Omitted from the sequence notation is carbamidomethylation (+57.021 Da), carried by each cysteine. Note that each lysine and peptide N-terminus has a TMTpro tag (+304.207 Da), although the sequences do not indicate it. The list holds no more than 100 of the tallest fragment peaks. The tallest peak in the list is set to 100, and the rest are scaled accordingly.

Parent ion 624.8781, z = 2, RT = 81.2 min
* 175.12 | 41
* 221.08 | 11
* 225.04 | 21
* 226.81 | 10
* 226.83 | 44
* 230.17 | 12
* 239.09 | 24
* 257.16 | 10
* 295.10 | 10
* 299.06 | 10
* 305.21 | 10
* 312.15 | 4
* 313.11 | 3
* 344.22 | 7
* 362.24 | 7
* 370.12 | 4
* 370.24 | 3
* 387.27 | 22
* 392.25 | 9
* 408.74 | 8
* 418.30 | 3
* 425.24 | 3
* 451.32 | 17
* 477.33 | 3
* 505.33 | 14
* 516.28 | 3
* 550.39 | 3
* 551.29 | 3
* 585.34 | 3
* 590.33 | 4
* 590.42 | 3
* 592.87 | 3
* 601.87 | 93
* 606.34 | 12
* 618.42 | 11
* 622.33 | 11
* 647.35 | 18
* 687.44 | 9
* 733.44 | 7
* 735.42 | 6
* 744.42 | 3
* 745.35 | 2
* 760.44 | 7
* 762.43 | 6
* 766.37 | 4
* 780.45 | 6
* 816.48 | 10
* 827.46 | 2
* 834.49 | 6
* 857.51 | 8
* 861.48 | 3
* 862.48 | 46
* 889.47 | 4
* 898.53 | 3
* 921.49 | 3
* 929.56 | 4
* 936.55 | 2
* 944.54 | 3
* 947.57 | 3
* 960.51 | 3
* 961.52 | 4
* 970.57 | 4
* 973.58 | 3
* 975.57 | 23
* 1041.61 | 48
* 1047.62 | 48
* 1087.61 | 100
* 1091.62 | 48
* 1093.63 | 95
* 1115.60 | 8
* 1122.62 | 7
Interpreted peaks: {"y_1 +R": 175.12, "y_3 +LV": 387.27, "y_6 +LS(+27.99)E": 744.42, "y_7 +I": 857.51, "b_1 +S": 392.25, "b_2 +I": 505.33, "b_3 +L": 618.42, "b_4 +S(+27.99)": 733.44, "b_5 +E": 862.48, "b_6 +L": 975.57, "y_2-NH3": 257.16, "y_3-NH3": 370.24, "a_2": 477.33, "a_3": 590.42, "a_5": 834.49, "a_6": 947.57, "cleaved tag": 305.21}
Ranking:
1. SILS(+27.99)ELVR (fairly confident, 90%)
PTMs: formylation on S4
Elemental formula: C49[13C]7H98N12[15N]2O17
Monoisotopic mass: 1247.7410 Da
Bonds covered: 7 of 7
Neutral mass: 1247.742 Da
Stretches of unproven order: none

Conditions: Cleavage enzyme: trypsin. Acquisition instrument: Orbitrap Fusion Lumos.